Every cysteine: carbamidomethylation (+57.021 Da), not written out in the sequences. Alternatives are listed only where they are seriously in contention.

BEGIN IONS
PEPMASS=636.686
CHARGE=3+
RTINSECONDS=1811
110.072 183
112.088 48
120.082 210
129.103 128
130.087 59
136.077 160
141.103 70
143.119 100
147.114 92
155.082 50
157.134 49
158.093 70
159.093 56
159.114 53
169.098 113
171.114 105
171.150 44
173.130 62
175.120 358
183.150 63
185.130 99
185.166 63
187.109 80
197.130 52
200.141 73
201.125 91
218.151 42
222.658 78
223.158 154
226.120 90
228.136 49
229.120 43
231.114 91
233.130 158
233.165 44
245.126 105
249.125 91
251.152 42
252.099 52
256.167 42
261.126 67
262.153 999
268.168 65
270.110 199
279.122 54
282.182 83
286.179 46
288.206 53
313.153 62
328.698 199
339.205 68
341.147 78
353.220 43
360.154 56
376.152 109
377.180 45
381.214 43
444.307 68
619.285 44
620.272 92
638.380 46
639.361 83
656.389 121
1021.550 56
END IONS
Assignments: 175.120 -> y(1), 444.307 -> y(3), 222.658 -> y(3)(2+), 656.389 -> y(5), 328.698 -> y(5)(2+), 270.110 -> b(3), 341.147 -> b(4), 158.093 -> y(1)-17, 638.380 -> y(5)-18, 639.361 -> y(5)-17, 252.099 -> b(3)-18, 313.153 -> a(4), 226.120 -> internal-GPA, 256.167 -> internal-AIA, 268.168 -> internal-VVS-18, 282.182 -> internal-PAI, 286.179 -> internal-VVS, 339.205 -> internal-GPAI, 353.220 -> internal-PAIA, 112.088 -> immonium R-17
Candidates:
1) DGPAIAVVSVVEDPDLRR, probability 90%
Chemical formula: C82H138N24O28; Calculated mass: 1907.0112 Da; Bonds covered: 5 of 17; Source protein: Uncharacterized protein (CSKR_112396, A0A8T1M4H8); Protein's organism: Clonorchis sinensis

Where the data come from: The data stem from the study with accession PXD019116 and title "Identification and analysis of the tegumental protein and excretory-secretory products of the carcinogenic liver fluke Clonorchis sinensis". The study's record names Rattus norvegicus and Clonorchis sinensis. Conditions of this sample: time: adult stage. The protease here was trypsin. Run on LTQ Orbitrap Elite.